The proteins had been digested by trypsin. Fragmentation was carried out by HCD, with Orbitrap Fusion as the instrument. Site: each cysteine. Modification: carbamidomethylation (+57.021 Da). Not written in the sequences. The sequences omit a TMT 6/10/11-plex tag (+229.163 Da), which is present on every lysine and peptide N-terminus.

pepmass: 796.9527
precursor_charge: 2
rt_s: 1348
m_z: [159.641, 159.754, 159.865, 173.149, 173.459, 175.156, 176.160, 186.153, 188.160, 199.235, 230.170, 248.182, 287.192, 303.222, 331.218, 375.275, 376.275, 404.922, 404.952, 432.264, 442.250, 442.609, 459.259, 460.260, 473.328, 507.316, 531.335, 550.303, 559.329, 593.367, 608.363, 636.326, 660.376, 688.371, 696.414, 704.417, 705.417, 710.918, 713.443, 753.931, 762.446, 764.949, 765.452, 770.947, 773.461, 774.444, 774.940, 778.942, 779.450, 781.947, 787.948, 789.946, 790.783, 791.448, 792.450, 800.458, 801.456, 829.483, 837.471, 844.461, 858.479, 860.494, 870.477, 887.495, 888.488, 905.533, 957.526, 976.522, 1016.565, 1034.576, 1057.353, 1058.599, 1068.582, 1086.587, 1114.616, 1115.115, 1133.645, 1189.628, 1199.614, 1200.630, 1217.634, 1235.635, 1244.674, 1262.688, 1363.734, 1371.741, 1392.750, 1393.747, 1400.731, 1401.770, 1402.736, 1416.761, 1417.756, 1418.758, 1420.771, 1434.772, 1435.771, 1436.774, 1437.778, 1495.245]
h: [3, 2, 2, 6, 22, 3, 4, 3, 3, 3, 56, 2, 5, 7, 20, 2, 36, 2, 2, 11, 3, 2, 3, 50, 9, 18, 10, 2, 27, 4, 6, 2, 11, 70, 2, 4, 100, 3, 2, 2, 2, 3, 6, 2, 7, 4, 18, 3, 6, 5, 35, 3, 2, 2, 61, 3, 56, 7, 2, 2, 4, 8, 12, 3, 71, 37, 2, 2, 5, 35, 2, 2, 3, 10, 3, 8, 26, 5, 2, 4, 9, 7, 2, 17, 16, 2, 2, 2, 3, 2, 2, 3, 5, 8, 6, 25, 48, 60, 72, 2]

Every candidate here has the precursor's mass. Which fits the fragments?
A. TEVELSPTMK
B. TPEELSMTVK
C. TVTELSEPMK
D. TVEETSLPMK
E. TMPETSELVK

A. Count of matched b and y ions: 17 for A, 4 for B, 10 for C, 10 for D and 6 for E.

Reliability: 99%
Ion assignments:
376.275: y1+
507.316: y2+
608.363: y3+
705.417: y4+
792.450: y5+
905.533: y6+
1034.576: y7+
1133.645: y8+
1262.688: y9+
331.218: b1+
460.260: b2+
559.329: b3+
688.371: b4+
801.456: b5+
888.488: b6+
1086.587: b8+
1217.634: b9+
774.444: y5-H2O+
1016.565: y7-H2O+
1244.674: y9-H2O+
442.250: b2-H2O+
870.477: b6-H2O+
1068.582: b8-H2O+
1199.614: b9-H2O+
303.222: a1+
432.264: a2+
531.335: a3+
660.376: a4+
773.461: a5+
860.494: a6+
1058.599: a8+
1189.628: a9+
787.948: parent-H2O++
230.170: intact tag